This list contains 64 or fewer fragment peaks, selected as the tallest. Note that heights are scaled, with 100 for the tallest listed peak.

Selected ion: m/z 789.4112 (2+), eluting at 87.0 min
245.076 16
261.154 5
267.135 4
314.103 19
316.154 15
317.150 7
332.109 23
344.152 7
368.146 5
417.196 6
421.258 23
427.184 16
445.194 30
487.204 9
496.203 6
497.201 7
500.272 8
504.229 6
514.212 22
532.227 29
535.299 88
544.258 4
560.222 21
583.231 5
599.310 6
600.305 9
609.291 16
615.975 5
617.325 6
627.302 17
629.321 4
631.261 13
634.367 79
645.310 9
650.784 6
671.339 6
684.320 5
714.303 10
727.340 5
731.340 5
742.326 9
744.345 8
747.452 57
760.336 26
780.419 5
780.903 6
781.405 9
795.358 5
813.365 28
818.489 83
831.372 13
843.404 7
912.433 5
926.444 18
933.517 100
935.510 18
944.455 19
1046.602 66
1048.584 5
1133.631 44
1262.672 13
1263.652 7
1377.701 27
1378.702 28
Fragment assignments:
421.258 y3
535.299 y4
634.367 y5
747.452 y6
818.489 y7
933.517 y8
1046.602 y9
1133.631 y10
1262.672 y11
1377.701 y12
316.154 b3
445.194 b4
532.227 b5
645.310 b6
760.336 b7
831.372 b8
944.455 b9
427.184 b4-18
514.212 b5-18
627.302 b6-18
742.326 b7-18
813.365 b8-18
926.444 b9-18
417.196 a4
504.229 a5
780.903 precursor-17^2+
245.076 internal DE
332.109 internal DES
781.405 precursor-17^2+ M+1
1378.702 y12 M+1
Matches:
1. TVDESLS[+27.9949]ALVNFVR (confidence 80%)

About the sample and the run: Biological source: Adineta vaga. Experimental condition: material: whole animal soluble protein extract. The sample was digested using trypsin. MS instrument: timsTOF Pro.